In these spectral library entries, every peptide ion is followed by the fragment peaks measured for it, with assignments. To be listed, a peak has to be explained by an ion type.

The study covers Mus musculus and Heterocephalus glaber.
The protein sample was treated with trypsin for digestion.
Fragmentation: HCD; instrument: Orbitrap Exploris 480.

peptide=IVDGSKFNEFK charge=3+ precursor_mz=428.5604
120.08=65 (imm. F)|129.10=73 (y1-H2O+)|130.09=21 (y1-NH3+)|147.11=36 (y1+)|
185.16=100 (a2+)|294.18=59 (y2+)|450.24=22 (y7++)|478.74=38 (y8++)|
536.26=67 (y9++)|585.79=31 (y10++)|684.34=64 (y5+)|956.49=27 (y8+)
Posterior probability: 99%

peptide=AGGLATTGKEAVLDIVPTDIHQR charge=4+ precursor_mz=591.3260
129.07=6 (b2+)|175.12=6 (y1+)|186.09=9 (b3+)|201.12=9 (int. LD-CO)|
229.12=11 (int. LD)|271.18=11 (a4+)|299.17=7 (b4+)|342.20=7 (int. LDI)|
433.73=49 (y7++)|483.26=7 (y8++)|553.32=15 (y4+)|668.35=10 (y5+)|
769.39=11 (y6+)|866.45=100 (y7+)|886.46=8 (b10+)|957.51=11 (b11+)|
965.52=9 (y8+)|1056.58=6 (b12+)
Posterior probability: 99%

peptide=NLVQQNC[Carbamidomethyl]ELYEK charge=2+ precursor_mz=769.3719
129.10=16 (y1-H2O+)|147.11=18 (y1+)|200.14=100 (a2+)|211.11=9 (b2-NH3+)|
228.13=82 (b2+)|258.15=13 (y2-H2O+)|276.16=9 (y2+)|327.20=36 (b3+)|
439.22=31 (y3+)|517.21=9 (int. NC[Carbamidomethyl]EL)|552.30=14 (y4+)|597.27=12 (y9-H2O++)|
681.35=10 (y5+)|841.38=14 (y6+)|955.43=31 (y7+)|1065.46=9 (y8-H2O+)|
1066.46=17 (y8-NH3+)|1083.47=36 (y8+)|1193.53=9 (y9-H2O+)|1194.51=45 (y9-NH3+)
Posterior probability: 99%

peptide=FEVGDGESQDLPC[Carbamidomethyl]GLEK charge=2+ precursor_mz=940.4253
120.08=20 (imm. F)|187.07=11 (int. GE)|249.12=25 (a2+)|276.16=9 (y2+)|
277.12=61 (b2+)|300.16=9 (int. GLE)|446.26=13 (y4+)|606.30=11 (y5+)|
703.35=100 (y6+)|816.43=32 (y7+)|931.45=22 (y8+)|1146.55=24 (y10+)|
1332.61=16 (y12+)|1504.63=13 (y14+)
Posterior probability: 99%